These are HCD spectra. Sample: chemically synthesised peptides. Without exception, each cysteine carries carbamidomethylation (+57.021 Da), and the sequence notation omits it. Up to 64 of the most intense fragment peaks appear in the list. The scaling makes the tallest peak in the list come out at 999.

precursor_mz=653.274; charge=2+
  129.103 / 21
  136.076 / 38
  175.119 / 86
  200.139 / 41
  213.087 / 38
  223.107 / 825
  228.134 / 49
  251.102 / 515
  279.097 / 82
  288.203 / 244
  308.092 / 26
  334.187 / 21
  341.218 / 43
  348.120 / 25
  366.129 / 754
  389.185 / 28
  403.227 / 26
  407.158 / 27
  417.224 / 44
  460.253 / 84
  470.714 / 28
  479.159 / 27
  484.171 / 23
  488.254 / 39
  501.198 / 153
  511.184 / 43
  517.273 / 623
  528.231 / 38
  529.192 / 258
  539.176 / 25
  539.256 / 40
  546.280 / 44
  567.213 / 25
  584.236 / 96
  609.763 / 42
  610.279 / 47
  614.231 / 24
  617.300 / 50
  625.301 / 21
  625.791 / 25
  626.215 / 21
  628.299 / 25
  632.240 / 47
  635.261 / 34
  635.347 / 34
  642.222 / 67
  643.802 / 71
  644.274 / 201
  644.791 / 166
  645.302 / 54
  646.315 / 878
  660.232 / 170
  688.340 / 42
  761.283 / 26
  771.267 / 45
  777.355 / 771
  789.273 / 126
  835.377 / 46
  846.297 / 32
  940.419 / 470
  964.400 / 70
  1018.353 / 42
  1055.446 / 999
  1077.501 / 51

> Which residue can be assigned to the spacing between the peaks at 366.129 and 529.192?
Gap of 163.063 observed, consistent with residue mass 163.063 for tyrosine (Y).

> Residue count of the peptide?
It contains 11 residues.

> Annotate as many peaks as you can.
immonium Y 136.076; y1 175.119; a2 223.107; b2 251.102; internal-YD 279.097; y2 288.203; b3-H2O 348.120; b3 366.129; y7²⁺ 389.185; y3 403.227; y4 460.253; y8²⁺ 470.714; a4 501.198; b4-H2O 511.184; y5 517.273; y9²⁺ 528.231; b4 529.192; y10²⁺ 609.763; y6-H2O 628.299; a5 632.240; b5-H2O 642.222; p-H2O²⁺ 644.274; y6 646.315; b5 660.232; a6 761.283; b6-H2O 771.267; y7 777.355; b6 789.273; b7 846.297; y8 940.419; b9 1018.353; y9 1055.446

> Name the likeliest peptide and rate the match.
SYDYMEGGDIR [99%]

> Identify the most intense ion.
The signal at m/z 1055.446 is annotated y9: the last 9 residues (DYMEGGDIR), charge 1+.

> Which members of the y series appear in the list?
y1, y2, y3, y4, y5, y6, y7, y8, y9 and y10.

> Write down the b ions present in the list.
b2, b3, b4, b5, b6, b7 and b9.